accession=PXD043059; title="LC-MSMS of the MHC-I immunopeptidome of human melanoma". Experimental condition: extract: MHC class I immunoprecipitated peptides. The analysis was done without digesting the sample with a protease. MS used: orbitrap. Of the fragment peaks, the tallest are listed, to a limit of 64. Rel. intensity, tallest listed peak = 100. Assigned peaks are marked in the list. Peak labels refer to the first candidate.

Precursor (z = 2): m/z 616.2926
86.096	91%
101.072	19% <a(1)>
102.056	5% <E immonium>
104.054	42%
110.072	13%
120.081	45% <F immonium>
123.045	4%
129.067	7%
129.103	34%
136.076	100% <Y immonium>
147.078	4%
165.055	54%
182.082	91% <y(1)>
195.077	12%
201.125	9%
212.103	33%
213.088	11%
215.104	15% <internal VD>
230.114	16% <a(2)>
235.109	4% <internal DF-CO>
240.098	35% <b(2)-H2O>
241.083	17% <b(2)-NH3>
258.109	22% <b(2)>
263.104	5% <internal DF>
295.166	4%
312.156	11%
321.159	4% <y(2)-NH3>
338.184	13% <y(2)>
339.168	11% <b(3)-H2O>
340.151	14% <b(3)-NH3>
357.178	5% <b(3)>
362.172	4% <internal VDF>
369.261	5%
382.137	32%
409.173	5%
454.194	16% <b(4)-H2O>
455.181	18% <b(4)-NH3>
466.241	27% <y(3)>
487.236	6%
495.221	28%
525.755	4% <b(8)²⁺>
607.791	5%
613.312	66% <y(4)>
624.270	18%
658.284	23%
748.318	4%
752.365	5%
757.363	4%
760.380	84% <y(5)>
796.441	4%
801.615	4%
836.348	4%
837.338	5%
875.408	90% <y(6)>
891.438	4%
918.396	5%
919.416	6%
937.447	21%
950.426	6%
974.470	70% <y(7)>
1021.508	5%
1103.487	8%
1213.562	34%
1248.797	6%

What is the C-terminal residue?
Tyrosine [Y].

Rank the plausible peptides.
QEVDFFQRY [0.99]
Probably co-isolated: DEHIYPYMY, 2+, precursor 615.76. Ions: 382.137 b(3); 495.221 b(4); 658.284 b(5); 918.396 b(7)